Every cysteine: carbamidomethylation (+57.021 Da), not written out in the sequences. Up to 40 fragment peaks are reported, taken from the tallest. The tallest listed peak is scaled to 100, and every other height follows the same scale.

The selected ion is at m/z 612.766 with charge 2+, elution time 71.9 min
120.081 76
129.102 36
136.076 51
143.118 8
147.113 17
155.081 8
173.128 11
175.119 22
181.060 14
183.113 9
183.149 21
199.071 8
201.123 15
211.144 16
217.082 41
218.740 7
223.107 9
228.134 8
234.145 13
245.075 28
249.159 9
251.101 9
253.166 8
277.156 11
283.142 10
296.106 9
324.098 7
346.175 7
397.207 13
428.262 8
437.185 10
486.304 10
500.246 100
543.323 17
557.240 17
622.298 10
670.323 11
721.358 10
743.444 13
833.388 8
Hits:
1) DEFYICYSK (confident)
Monoisotopic mass: 1223.5169 Da | Intensity explained: 45% | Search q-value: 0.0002 | Protein match: Lipoprotein (PMI0046, B4F2Y2) | Protein's organism: Proteus mirabilis | Measured neutral mass: 1223.517 Da
Annotated peaks: imm. F 120.081; imm. Y 136.076; a2+ 217.082; y1-H2O+ 129.102; b2+ 245.075; y1+ 147.113; y4+ 557.240; y3+ 397.207; y2+ 234.145; y5+ 670.323; YIC internal 437.185; y6+ 833.388

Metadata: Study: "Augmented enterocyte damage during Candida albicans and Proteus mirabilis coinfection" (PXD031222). Organisms in this study: Candida albicans and Proteus mirabilis HI4320. Recorded for this sample: strain: HI4320; medium: KBM cell culture medium; treatment: none (unconditioned medium); time: 5 h. The peptides result from digestion with trypsin. MS/MS acquired on Q Exactive HF.